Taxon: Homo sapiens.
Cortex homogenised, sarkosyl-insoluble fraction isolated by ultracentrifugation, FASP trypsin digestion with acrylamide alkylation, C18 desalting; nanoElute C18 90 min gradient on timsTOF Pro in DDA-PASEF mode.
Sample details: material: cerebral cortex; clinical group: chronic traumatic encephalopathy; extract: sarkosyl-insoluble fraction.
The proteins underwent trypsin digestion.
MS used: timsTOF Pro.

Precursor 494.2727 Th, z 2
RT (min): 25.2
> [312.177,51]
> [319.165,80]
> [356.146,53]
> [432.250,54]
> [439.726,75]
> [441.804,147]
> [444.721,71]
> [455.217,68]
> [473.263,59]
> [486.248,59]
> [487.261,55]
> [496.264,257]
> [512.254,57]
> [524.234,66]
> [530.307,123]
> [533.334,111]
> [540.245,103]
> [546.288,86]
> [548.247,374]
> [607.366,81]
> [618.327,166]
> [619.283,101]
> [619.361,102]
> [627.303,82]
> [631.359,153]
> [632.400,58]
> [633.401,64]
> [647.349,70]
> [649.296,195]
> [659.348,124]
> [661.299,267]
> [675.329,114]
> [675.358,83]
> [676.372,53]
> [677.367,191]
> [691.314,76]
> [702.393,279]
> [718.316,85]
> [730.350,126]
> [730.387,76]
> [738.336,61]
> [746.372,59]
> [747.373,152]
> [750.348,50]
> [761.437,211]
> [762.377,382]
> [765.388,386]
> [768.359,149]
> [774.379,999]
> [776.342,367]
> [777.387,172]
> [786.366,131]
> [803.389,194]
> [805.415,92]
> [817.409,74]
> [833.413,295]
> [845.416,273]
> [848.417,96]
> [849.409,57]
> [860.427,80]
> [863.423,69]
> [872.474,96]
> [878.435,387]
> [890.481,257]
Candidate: PEEVSVTVK
Chance of being right: 75%
Other candidates: -
Precursor neutral mass: 986.531 Da
Ions assigned: y5+ 533.33, y6+ 632.40, y7+ 761.44, y8+ 890.48, b3+ 356.15, b4+ 455.22, y8-H2O+ 872.47, b5-H2O+ 524.23